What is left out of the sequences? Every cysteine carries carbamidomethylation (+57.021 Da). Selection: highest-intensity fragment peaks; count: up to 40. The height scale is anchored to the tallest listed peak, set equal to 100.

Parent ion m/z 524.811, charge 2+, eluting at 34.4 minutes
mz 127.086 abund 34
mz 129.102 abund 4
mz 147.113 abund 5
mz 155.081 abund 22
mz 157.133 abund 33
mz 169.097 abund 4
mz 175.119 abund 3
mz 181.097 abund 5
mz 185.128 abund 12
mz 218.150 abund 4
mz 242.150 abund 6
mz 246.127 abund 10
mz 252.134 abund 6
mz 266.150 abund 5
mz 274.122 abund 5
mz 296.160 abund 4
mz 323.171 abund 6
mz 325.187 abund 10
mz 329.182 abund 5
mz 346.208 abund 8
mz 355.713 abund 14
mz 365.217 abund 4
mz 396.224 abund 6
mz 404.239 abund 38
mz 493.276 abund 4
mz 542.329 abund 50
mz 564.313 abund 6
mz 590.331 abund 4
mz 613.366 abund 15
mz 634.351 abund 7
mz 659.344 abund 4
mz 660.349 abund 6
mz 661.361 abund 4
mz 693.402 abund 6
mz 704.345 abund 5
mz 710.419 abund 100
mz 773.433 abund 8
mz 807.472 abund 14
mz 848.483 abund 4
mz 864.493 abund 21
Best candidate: ALGPPAPVQAK
ID confidence: confident
Elemental formula: C48H81N13O13 | Calculated monoisotopic mass: 1047.6077 Da | Cleavages seen: 8 of 10 | Protein match: Fibulin-2 (FBLN2, P98095) | Residues: 259-269 | Order taken from the database: A1-L2, P7-V8
Assigned peaks:
710.419,y7
542.329,y5
404.239,y8^2
127.086,int(GP-CO)
157.133,a2
155.081,int(GP)
864.493,y9
613.366,y6
355.713,y7^2
807.472,y8
185.128,b2
325.187,int(PVQ)
346.208,y3
396.224,int(APVQ)
252.134,int(GPP)
242.150,b3
564.313,int(PAPVQA)
323.171,int(GPPA)
266.150,int(PPA)
147.113,y1
329.182,y3-NH3
493.276,int(PAPVQ)
129.102,y1-H2O
218.150,y2
365.217,int(LGPP)
590.331,int(PPAPVQ)
169.097,int(PA)

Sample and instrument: The sample analysed here came from Homo sapiens. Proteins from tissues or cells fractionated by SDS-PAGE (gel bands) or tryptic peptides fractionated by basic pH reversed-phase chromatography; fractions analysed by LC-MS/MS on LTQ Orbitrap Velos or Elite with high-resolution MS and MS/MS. Fragmented by HCD.